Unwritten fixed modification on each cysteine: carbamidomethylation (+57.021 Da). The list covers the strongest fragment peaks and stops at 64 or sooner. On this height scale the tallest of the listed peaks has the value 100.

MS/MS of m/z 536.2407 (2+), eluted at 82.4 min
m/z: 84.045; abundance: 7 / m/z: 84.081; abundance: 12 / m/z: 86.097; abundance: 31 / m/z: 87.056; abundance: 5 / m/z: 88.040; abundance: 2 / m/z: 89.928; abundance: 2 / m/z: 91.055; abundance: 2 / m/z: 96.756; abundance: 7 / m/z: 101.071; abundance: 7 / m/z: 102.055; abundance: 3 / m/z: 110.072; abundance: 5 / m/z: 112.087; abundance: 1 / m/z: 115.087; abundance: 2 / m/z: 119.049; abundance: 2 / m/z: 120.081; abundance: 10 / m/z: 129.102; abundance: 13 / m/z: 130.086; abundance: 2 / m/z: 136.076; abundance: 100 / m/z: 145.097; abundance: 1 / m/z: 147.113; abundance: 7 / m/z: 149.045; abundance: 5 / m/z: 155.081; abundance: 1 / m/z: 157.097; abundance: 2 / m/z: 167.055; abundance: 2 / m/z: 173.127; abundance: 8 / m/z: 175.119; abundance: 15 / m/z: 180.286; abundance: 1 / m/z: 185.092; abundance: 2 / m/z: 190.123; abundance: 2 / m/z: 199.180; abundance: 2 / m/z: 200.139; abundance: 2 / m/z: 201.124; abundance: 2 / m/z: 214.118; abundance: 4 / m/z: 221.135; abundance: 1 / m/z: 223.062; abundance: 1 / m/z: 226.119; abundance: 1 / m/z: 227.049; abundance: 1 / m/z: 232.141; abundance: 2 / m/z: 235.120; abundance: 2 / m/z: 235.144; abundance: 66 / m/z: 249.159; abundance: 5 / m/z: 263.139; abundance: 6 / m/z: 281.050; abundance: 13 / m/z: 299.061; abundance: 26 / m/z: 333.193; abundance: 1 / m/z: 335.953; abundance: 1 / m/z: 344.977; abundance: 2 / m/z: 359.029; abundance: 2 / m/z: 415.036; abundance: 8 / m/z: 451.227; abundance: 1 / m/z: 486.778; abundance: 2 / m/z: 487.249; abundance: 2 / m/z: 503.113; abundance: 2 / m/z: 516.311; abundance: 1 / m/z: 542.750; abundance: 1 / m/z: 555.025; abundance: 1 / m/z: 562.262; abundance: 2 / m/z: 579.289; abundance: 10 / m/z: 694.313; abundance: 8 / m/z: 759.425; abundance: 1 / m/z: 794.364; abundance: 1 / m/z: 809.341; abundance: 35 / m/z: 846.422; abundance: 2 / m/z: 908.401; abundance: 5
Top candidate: YVDDQFER
Assignment confidence: 0.99
Elemental formula: C47H66N12O17
Calculated monoisotopic mass: 1070.4669 Da
Explained intensity: 57%
Bonds covered: 6 of 7
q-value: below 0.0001
Source protein: Septin (TRIADDRAFT_63948, B3RY64)
Location: 121-128
Measured neutral mass: 1070.467 Da
Assigned peaks: {"y1": 175.119, "y3": 451.227, "y4": 579.289, "y5": 694.313, "y6": 809.341, "y7": 908.401, "b2": 263.139, "y4-NH3": 562.262, "a2": 235.144, "E-H2O immonium": 84.045, "D immonium": 88.040, "Q immonium": 101.071, "E immonium": 102.055, "R-NH3 immonium": 112.087, "F immonium": 120.081, "Y immonium": 136.076}

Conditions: The sample was obtained from Trichoplax sp. H2. Experimental condition: material: whole animals. The protease here was trypsin. These are HCD spectra acquired on Q Exactive.